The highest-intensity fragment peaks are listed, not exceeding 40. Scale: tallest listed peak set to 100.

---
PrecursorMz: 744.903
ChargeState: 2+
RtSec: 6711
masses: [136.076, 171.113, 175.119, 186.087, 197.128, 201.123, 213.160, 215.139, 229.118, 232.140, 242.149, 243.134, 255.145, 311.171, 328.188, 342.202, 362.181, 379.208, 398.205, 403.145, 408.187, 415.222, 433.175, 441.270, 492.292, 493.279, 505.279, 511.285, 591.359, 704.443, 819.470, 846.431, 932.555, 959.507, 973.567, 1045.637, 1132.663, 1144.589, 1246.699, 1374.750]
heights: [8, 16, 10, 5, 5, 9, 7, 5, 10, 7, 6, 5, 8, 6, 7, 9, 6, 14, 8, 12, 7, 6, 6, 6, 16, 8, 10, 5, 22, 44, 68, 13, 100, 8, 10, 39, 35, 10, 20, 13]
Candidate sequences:
  SGEEILELLGMLGK	0.60
Annotation:
403.145 b4
973.567 y9
505.279 y5
Another precursor seems to contribute: LGANSLLDIVIFGR/2 at m/z 744.43, with b2 171.113, y1 175.119, y2 232.140, b3 242.149, y3 379.208, y4 492.292, y5 591.359, y6 704.443, y7 819.470, y8 932.555, y9 1045.637

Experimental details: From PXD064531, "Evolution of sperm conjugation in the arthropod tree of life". Conditions of this sample: organism: Cuerna striata; material: spermatostyles (pooled from several males); extract: SDS-PAGE gel slice, in-gel tryptic digest; fraction: gel slice 2. The enzyme used for digestion was trypsin. Spectra from Orbitrap Fusion Lumos.